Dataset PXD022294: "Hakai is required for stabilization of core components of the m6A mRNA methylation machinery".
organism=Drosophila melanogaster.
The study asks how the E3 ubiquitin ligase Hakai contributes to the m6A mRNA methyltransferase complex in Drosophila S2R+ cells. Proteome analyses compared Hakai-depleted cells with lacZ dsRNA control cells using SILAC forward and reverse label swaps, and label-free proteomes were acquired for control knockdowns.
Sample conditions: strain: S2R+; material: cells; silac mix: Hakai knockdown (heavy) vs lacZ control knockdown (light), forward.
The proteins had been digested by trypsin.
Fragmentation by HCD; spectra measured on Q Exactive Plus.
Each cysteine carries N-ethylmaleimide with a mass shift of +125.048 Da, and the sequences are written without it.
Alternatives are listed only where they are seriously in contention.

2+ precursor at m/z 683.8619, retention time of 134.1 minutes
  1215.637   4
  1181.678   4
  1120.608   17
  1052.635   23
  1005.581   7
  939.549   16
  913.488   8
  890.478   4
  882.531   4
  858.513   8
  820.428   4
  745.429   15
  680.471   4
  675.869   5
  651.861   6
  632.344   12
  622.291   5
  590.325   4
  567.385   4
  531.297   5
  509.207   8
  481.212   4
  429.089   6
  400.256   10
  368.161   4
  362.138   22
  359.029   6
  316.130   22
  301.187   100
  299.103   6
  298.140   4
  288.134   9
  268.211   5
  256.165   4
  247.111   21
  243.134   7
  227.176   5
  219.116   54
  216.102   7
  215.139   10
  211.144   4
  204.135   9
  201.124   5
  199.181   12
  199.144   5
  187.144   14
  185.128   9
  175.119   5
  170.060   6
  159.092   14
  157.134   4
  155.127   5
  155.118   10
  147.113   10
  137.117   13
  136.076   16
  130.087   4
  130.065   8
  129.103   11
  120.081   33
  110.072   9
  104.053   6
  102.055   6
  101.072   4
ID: M(ox)VDFLLTMVPGK (0.99)
Modified residues: oxidation on M1
Formula: C62H103N13O17S2
Theoretical neutral mass: 1365.7036 Da
Bond coverage: 10 of 11
Source protein: 60S ribosomal export protein NMD3 (Nmd3, Q9UB80)
Organism: Drosophila melanogaster
Order taken from the database: M1-V2
Ion assignments:
104.053 → imm(M)
120.081 → imm(F)
129.103 → y1-H2O
130.087 → y1-NH3
147.113 → y1
187.144 → internal LT-CO
199.181 → internal LL-CO
204.135 → y2
215.139 → internal LT
219.116 → a2
227.176 → internal LL
247.111 → b2
298.140 → b3-CH4SO
301.187 → y3
362.138 → b3
400.256 → y4
481.212 → a4
509.207 → b4
531.297 → y5
622.291 → b5
632.344 → y6
651.861 → prec-CH4SO++
745.429 → y7
858.513 → y8
1005.581 → y9
1120.608 → y10